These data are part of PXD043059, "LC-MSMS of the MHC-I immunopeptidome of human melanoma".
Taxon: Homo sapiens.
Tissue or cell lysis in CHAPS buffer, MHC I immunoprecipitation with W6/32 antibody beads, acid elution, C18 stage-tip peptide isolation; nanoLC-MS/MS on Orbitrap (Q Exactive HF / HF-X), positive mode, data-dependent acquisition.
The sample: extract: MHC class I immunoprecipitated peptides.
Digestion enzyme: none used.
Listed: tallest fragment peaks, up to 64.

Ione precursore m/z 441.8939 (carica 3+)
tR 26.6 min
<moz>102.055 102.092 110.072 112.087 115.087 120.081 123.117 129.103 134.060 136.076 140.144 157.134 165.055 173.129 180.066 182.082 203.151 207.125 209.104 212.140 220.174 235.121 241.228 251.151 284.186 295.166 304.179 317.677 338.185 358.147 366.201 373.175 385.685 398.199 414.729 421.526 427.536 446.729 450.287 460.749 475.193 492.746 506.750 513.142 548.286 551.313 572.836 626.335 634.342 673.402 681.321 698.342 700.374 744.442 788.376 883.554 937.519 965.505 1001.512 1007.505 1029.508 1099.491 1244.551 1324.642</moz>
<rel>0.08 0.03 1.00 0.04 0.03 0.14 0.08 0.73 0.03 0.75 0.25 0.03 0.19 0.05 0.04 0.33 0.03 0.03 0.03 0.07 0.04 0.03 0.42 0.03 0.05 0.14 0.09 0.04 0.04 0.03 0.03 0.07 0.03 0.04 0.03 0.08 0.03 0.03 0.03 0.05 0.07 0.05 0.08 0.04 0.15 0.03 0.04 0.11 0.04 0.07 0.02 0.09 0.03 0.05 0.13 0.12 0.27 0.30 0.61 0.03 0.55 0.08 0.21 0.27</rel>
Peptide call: KRHEM[+15.9949]PPHIY 99%
Monoisotopic mass: 1322.6554 Da
Error: +3.4 ppm
Share of listed intensity explained: 49%
Backbone bonds with an ion: 6 of 9
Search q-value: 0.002
Observed mass: 1322.660 Da
Residues whose order the peaks leave open: K1-E4
Explained peaks: 182.082 is y1; 295.166 is y2; 626.335 is y5; 551.313 is b4; 698.342 is b5; 398.199 is b6++; 446.729 is b7++; 1029.508 is b8; 634.342 is b5-CH4SO; 681.321 is b5-NH3; 965.505 is b8-CH4SO; 506.750 is b8-NH3++; 1001.512 is a8; 102.055 is imm(E); 110.072 is imm(H); 112.087 is imm(R-NH3); 136.076 is imm(Y)